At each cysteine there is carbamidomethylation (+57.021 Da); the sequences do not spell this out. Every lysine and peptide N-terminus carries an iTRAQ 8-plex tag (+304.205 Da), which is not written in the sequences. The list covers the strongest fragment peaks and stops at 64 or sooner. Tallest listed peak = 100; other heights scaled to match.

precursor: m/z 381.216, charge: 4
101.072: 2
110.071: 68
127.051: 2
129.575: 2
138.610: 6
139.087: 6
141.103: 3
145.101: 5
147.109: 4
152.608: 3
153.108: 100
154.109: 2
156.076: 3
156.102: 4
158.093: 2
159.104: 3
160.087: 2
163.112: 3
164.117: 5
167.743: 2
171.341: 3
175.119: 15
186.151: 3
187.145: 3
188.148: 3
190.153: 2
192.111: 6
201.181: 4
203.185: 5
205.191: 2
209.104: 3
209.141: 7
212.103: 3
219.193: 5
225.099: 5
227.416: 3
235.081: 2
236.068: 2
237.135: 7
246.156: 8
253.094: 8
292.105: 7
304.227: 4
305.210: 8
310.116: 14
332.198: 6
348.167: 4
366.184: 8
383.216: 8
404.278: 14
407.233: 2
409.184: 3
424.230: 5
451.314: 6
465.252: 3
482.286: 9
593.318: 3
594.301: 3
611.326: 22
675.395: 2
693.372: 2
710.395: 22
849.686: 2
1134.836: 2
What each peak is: 110.07 -> imm(H), 158.09 -> y1-NH3, 175.12 -> y1, 192.11 -> y3²⁺, 209.10 -> internal HA, 209.14 -> internal HV-CO, 225.10 -> internal DH-CO, 237.14 -> internal HV, 246.16 -> y2, 253.09 -> internal DH, 305.21 -> whole tag, 310.12 -> internal GDH, 366.18 -> y3-NH3, 383.22 -> y3, 404.28 -> b1, 409.18 -> internal VGDH, 424.23 -> y7²⁺, 465.25 -> y4-NH3, 482.29 -> y4, 593.32 -> y5-H2O, 594.30 -> y5-NH3, 611.33 -> y5, 675.40 -> b4, 693.37 -> y6-NH3, 710.40 -> y6
Possible sequences: {"VVGDHVEVHAR": 0.99}
Modifications: only the fixed ones; Matched intensity: 52%; Bonds covered: 8 of 10; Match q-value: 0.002; Precursor neutral mass: 1520.835 Da; Order not fixed by the main ion series: V2-D4

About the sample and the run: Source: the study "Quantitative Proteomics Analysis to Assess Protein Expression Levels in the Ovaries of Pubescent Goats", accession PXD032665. Species of origin: Capra hircus. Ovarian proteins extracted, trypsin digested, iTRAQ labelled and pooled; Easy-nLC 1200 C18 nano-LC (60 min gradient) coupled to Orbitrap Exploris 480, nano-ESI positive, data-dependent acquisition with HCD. Sample details: strain: Anhui white goat; material: ovary; itraq mix: prepubertal and pubertal ovaries. Peptides were produced with trypsin as the protease.